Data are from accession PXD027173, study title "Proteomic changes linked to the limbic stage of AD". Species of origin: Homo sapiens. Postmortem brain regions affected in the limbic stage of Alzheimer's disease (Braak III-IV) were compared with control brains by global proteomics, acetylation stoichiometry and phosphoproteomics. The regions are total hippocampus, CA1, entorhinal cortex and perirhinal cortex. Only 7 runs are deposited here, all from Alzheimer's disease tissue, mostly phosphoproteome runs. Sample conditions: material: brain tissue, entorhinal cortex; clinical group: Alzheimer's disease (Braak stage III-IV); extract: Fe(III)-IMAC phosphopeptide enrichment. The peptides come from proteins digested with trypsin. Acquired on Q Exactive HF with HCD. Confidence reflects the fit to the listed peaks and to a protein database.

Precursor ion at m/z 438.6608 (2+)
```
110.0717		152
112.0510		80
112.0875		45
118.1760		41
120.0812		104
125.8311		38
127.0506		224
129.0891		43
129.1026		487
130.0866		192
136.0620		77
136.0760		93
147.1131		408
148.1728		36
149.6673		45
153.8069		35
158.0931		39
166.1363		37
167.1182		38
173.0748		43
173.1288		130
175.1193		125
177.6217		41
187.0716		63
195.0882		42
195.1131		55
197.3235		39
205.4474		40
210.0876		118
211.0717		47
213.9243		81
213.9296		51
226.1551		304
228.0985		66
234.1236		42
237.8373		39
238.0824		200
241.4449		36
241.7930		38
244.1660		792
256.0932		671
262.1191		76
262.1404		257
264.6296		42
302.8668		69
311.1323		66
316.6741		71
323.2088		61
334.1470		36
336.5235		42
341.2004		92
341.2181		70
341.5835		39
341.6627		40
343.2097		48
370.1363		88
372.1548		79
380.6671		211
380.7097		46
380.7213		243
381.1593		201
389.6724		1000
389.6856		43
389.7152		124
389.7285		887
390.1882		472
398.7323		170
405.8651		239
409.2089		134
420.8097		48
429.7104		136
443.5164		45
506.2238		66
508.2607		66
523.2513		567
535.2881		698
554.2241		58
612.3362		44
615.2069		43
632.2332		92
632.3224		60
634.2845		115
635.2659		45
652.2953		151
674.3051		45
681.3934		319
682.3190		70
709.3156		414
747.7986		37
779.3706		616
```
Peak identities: 147.1131: y1, 262.1404: y2, 409.2089: y3, 523.2513: y4, 652.2953: y5, 709.3156: y6, 129.1026: y1-H2O, 130.0866: y1-NH3, 506.2238: y4-NH3, 634.2845: y5-H2O, 635.2659: y5-NH3, 127.0506: b2-H3PO4, 256.0932: b3-H3PO4, 370.1363: b4-H3PO4, 632.2332: b6-H3PO4, 389.6724: prec-H3PO4^2+, 120.0812: F immonium
Candidate peptides: {"S(+79.97)GENFDK": "99%"}
Molecular formula: C33H50N9O17P
Error: +0.9 ppm
Matched intensity: 36%
Bond coverage: 6 of 6
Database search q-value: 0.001
From protein: Protein kinase C gamma type (PRKCG, P05129)
Organism: Homo sapiens
Neutral mass: 875.307 Da